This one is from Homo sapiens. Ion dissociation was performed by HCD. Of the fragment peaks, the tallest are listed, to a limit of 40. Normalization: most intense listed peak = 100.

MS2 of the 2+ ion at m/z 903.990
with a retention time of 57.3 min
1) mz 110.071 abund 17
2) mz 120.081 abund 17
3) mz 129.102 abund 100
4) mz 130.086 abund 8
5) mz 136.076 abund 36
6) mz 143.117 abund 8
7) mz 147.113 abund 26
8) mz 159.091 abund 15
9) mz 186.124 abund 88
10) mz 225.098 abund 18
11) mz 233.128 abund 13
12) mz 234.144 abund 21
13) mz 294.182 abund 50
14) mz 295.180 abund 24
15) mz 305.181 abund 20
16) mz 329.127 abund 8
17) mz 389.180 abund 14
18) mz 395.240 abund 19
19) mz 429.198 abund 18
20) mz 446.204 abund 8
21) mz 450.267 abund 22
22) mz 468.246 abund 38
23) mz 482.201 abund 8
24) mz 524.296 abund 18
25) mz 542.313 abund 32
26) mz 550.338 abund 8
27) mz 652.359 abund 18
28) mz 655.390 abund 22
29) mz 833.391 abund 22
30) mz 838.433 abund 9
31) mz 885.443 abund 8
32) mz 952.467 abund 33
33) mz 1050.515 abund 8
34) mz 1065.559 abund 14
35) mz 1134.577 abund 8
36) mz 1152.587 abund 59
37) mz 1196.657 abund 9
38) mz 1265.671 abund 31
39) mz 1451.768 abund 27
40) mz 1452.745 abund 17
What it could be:
1. AVGKWLSINGEAIYASK - firm, 99%
Theoretical neutral mass: 1805.9676 Da; Intensity explained: 67%; Backbone bonds with an ion: 11 of 16; Organism: Homo sapiens; Residues whose order the peaks leave open: A1-K4, G10-E11, A12-I13
Matched peaks: y1-H2O 129.102, int(GK) 186.124, y11 1152.587, y4 468.246, Imm-Y 136.076, y9 952.467, b5 542.313, y12 1265.671, y13 1451.768, y1 147.113, b6 655.390, y2 234.144, y3 305.181, y6 652.359, b5-H2O 524.296, Imm-W 159.091, y10 1065.559, y8 838.433, y1-NH3 130.086, a2 143.117, y11-H2O 1134.577